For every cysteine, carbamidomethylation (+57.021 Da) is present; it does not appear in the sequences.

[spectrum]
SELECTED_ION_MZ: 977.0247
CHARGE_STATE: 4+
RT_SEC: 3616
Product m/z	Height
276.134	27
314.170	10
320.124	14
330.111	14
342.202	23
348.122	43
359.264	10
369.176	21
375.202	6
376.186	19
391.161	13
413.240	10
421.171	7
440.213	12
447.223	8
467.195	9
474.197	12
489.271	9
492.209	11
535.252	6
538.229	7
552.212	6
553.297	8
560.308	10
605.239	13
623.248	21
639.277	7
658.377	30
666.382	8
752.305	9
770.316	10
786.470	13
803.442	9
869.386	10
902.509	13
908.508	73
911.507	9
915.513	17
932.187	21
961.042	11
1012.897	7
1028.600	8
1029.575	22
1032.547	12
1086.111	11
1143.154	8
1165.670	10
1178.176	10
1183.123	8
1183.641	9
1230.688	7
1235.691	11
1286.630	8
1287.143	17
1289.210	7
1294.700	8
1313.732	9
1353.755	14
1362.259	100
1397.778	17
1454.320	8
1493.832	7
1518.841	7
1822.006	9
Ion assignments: 359.264 y3; 658.377 y6; 786.470 y7; 915.513 y8; 1028.600 y9; 1294.700 y11; 1493.832 y13; 1822.006 y16; 911.507 y16(2+); 961.042 y17(2+); 1029.575 y18(2+); 1086.111 y19(2+); 1178.176 y21(2+); 1235.691 y22(2+); 1313.732 y24(2+); 1362.259 y25(2+); 908.508 y25(3+); 1397.778 y26(2+); 932.187 y26(3+); 1454.320 y27(2+); 1518.841 y28(2+); 1012.897 y28(3+); 348.122 b3; 552.212 b5; 623.248 b6; 770.316 b7; 869.386 b8; 902.509 y16-H2O(2+); 1353.755 y25-NH3(2+); 330.111 b3-H2O; 605.239 b6-H2O; 752.305 b7-H2O; 320.124 a3; 276.134 int FGA; 314.170 int ELA; 342.202 int VEL; 369.176 int PGVD; 375.202 int GAFV; 376.186 int FVE; 391.161 int DFGA; 413.240 int VELA; 421.171 int TDFG; 440.213 int PGVDA; 447.223 int AFVE; 489.271 int FVEL; 553.297 int PGVDAL
First choice: MTDFGAFVELAPGVDALLHVSQIAKEHIEKPSDVLK
Estimated confidence: 0.99
Mods: none; Chemical formula: C177H282N44O53S; Monoisotopic mass: 3904.0445 Da; Mass error: +6.5 ppm; Bonds covered: 22 of 35; Source protein: 30S ribosomal protein S1 (rps1, C7GDH9); Species: Roseburia intestinalis; Precursor neutral mass: 3904.070 Da; Order not shown by the fragments: M1-D3, F4-G5, G13-V14, A16-L17, S21-I23, A24-K25, E26-H27, P31-D33, V34-K36

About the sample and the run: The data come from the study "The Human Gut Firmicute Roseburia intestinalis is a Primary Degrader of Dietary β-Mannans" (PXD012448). The sample analysed here came from Roseburia intestinalis L1-82. Experimental condition: strain: L1-82; genome: PRJNA30005; medium: YCFA with 0.5% glucose; time: mid-exponential phase. The protein sample was treated with trypsin for digestion. Run on Q Exactive, fragmented with HCD.